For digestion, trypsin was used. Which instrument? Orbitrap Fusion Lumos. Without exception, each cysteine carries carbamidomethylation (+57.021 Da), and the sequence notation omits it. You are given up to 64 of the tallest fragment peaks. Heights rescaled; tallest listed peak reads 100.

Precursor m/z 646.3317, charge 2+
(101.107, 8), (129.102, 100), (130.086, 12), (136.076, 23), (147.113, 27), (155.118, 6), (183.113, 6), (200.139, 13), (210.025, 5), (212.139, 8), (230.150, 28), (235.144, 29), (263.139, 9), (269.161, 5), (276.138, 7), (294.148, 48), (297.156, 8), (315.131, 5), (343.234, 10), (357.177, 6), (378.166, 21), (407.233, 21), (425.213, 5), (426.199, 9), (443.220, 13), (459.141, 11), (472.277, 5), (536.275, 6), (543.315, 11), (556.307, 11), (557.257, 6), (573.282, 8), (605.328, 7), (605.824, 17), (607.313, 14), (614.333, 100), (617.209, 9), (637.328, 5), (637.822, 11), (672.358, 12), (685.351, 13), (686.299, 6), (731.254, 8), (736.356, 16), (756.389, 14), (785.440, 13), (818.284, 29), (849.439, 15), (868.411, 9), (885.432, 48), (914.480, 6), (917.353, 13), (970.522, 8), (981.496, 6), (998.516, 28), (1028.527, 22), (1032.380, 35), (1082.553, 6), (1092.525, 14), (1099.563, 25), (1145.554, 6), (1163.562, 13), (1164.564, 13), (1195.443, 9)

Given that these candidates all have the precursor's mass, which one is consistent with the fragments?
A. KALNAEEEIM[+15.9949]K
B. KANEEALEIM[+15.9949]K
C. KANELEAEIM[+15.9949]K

KANELEAEIM[+15.9949]K, listed as C. How many b and y ions match? 13 for A, 14 for B and 18 for C.

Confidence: 99%
Explained peaks:
a(1)+	101.107
y(1)-H2O+	129.102
y(1)-NH3+	130.086
y(1)+	147.113
b(2)-NH3+	183.113
b(2)+	200.139
y(2)-CH4SO+	230.150
y(2)-H2O+	276.138
y(2)+	294.148
b(3)-NH3+	297.156
internal ANE	315.131
y(3)-CH4SO+	343.234
internal NEL	357.177
y(3)+	407.233
b(4)-H2O+	425.213
b(4)-NH3+	426.199
b(4)+	443.220
y(4)-CH4SO+	472.277
y(4)+	536.275
y(5)-CH4SO+	543.315
b(5)+	556.307
b(10)++	573.282
y(5)+	607.313
parent-CH4SO++	614.333
parent-H2O++	637.328
parent-NH3++	637.822
y(6)-CH4SO+	672.358
b(6)+	685.351
y(6)+	736.356
b(7)+	756.389
y(7)-CH4SO+	785.440
y(7)+	849.439
b(8)-NH3+	868.411
b(8)+	885.432
y(8)-CH4SO+	914.480
a(9)+	970.522
b(9)-NH3+	981.496
b(9)+	998.516
y(9)-CH4SO+	1028.527
y(9)+	1092.525
y(10)-CH4SO+	1099.563
b(10)+	1145.554
y(10)+	1163.562
y(10)+ 13C	1164.564